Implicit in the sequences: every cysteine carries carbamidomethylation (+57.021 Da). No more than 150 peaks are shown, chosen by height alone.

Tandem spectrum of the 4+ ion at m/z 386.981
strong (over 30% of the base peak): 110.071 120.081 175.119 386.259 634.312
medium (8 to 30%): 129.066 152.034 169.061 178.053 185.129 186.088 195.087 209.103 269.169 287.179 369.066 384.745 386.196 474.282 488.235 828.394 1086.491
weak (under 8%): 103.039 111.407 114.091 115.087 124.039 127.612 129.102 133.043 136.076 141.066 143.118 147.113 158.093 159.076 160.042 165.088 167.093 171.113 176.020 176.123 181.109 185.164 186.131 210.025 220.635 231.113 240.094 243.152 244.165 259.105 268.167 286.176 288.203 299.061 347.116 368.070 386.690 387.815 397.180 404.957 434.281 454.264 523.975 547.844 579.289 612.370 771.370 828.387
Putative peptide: LAHEQVVLLRPNR
Est. probability: 0.99
Close rivals: none
Formula: C68H117N23O18; Calculated monoisotopic mass: 1543.8947 Da; Intensity explained: 19%; Bond coverage: 7 of 12; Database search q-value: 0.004; Measured neutral mass: 1543.895 Da; Order not fixed by the main ion series: L1-A2, L8-N12
Peak labels: 175.119 is y1, 384.745 is y6(2+), 434.281 is y7(2+), 547.844 is y9(2+), 612.370 is y10(2+), 454.264 is y11(3+), 185.129 is b2, 579.289 is b5, 158.093 is y1-NH3, 110.071 is immonium H, 176.123 is y1+i

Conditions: Proteins were cut into peptides with trypsin. The instrument was Orbitrap Fusion. These are deconvoluted peaks, so an ion of higher charge, the precursor included, can appear at its 1+ m/z.